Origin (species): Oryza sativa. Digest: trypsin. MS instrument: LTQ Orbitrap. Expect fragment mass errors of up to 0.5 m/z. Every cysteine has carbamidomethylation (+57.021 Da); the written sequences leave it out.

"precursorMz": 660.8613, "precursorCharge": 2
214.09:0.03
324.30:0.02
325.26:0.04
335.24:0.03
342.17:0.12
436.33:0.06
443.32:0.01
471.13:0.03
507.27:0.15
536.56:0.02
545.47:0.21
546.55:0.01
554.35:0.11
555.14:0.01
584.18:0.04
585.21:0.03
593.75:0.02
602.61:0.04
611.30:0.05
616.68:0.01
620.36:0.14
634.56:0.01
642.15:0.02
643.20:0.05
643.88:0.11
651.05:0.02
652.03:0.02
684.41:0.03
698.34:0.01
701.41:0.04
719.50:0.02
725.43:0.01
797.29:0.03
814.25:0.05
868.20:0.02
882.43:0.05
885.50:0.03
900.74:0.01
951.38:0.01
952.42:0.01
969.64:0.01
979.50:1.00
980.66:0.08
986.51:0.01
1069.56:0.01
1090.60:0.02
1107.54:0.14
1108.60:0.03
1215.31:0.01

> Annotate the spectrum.
335.24 = y_3 +STK, 436.33 = y_4 +T, 507.27 = y_5 +A, 620.36 = y_6 +I, 719.50 = y_7 +V, 882.43 = y_8 +Y, 979.50 = y_9 +P, 1107.54 = y_10 +Q, 554.35 = y_10++, 611.30 = y_11++ +N, 214.09 = b_2 +VN, 342.17 = b_3 +Q, 814.25 = b_7, 885.50 = b_8 +A, 986.51 = b_9 +T, 545.47 = y_10-H2O++, 324.30 = b_3-H2O, 325.26 = b_3-NH3, 584.18 = b_5-H2O, 684.41 = b_6-NH3, 797.29 = b_7-NH3, 652.03 = prec-H2O++, 980.66 = y_9 isotope, 1108.60 = y_10 isotope

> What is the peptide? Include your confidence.
1) VNQPYVIATSTK	secure, 99%

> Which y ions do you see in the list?
y3, y4, y5, y6, y7, y8, y9, y10 and y11.

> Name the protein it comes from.
60S ribosomal protein L6 (Os04g0473400, A0A5S6RB87), residues 123 to 134 (other genes whose proteins hold it: 1).

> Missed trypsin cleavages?
None.

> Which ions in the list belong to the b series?
b2, b3, b7, b8 and b9.